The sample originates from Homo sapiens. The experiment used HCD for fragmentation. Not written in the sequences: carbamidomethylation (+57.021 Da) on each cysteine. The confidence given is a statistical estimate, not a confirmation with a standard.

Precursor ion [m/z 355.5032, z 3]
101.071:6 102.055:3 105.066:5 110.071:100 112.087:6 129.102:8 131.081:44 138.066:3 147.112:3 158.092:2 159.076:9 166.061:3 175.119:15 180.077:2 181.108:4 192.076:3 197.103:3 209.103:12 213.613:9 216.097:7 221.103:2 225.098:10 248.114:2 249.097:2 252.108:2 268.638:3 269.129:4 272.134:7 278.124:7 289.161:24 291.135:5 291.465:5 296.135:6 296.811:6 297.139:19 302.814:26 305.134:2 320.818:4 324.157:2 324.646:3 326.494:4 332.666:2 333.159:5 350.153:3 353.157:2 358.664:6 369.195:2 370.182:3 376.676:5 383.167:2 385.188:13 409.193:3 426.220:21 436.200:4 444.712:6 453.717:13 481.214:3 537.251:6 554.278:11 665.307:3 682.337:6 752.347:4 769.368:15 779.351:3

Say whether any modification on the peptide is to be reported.
No, nothing to report.

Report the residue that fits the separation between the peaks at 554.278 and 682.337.
It works out to 128.059, which fits glutamine (Q) (residue mass 128.059).

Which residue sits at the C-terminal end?
Arginine, symbol R.

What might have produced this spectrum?
SAHSQQHNR, 99%

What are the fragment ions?
101.07 is Q immonium | 110.07 is H immonium | 112.09 is R-NH3 immonium | 131.08 is a2 | 158.09 is y1-NH3 | 159.08 is b2 | 175.12 is y1 | 181.11 is AH-CO internal | 197.10 is HS-CO internal | 209.10 is AH internal | 213.61 is y3^2+ | 216.10 is SQ internal | 225.10 is HS internal | 252.11 is HN internal | 269.13 is y4-NH3^2+ | 272.13 is y2-NH3 | 278.12 is b3-H2O | 289.16 is y2 | 296.14 is b3 | 302.81 is y7^3+ | 326.49 is y8^3+ | 333.16 is y5-NH3^2+ | 353.16 is HSQ internal | 376.68 is y6-NH3^2+ | 383.17 is b4 | 385.19 is y6^2+ | 409.19 is y3-NH3 | 426.22 is y3 | 444.71 is y7-H2O^2+ | 453.72 is y7^2+ | 481.21 is HSQQ internal | 537.25 is y4-NH3 | 554.28 is y4 | 665.31 is y5-NH3 | 682.34 is y5 | 752.35 is y6-NH3 | 769.37 is y6